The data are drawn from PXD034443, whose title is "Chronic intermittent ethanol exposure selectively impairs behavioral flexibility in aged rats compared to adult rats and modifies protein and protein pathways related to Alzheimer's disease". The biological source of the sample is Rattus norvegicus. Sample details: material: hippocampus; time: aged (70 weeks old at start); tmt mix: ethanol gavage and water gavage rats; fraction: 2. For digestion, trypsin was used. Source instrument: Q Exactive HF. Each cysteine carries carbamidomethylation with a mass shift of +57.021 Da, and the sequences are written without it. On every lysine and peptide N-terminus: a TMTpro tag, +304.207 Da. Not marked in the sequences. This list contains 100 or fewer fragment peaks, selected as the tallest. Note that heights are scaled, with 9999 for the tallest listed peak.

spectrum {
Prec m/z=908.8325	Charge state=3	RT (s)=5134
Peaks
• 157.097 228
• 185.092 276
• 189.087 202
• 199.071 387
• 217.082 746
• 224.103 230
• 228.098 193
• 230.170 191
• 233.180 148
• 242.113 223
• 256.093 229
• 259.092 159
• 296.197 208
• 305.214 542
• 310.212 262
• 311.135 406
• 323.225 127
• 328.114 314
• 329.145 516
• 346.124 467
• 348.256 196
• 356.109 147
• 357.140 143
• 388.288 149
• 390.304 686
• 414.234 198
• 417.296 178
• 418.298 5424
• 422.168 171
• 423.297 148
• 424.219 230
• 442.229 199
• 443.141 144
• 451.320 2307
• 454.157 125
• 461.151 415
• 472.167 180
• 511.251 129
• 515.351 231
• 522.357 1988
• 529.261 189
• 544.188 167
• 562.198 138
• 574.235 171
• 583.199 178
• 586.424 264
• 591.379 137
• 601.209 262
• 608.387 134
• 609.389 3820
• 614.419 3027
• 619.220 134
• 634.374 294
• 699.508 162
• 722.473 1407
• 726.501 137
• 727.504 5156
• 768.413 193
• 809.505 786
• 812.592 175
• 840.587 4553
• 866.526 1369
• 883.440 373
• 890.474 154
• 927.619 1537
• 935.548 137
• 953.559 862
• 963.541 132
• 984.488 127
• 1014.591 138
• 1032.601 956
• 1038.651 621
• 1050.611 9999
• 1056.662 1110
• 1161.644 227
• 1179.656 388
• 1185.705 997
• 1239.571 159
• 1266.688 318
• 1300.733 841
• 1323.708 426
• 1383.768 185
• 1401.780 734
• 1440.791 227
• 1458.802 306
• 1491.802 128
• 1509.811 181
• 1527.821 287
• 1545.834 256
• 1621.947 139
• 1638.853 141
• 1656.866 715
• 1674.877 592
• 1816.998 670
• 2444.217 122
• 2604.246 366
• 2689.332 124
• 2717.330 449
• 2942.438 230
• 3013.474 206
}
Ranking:
* IPVLLSEEDTGSEPSGSLSAK (99%)
Molecular formula: C106[13C]14H200N24[15N]4O42
Calculated monoisotopic mass: 2723.4726 Da
Error: +1.1 ppm
Explained intensity: 87%
Bond coverage: 20 of 20
Residues the ladder does not order: none
Peak identities: internal-PS-CO (157.10), internal-PS (185.09), internal-SE-CO (189.09), internal-SE-H2O (199.07), internal-SE (217.08), internal-PSG-H2O (224.10), internal-PSG (242.11), internal-EE (259.09), whole tag (305.21), internal-PVL (310.21), internal-SEE-H2O (328.11), internal-PSGS (329.15), internal-SEE (346.12), a1 (390.30), b1 (418.30), internal-PVLL (423.30), internal-PSGSL (442.23), y1 (451.32), internal-SEED (461.15), b2 (515.35), y2 (522.36), internal-PSGSLS (529.26), a3 (586.42), y3-H2O (591.38), y3 (609.39), b3 (614.42), a4 (699.51), y4 (722.47), b4 (727.50), y5 (809.51), a5 (812.59), b5 (840.59), y6 (866.53), b6 (927.62), y7-H2O (935.55), y7 (953.56), y8-H2O (1032.60), b7-H2O (1038.65), y8 (1050.61), b7 (1056.66), y9-H2O (1161.64), y9 (1179.66), b8 (1185.71), y10 (1266.69), b9 (1300.73), y11 (1323.71), b10-H2O (1383.77), b10 (1401.78), b11-H2O (1440.79), b11 (1458.80), b12-H2O (1527.82), b12 (1545.83), b13-H2O (1656.87), b13 (1674.88)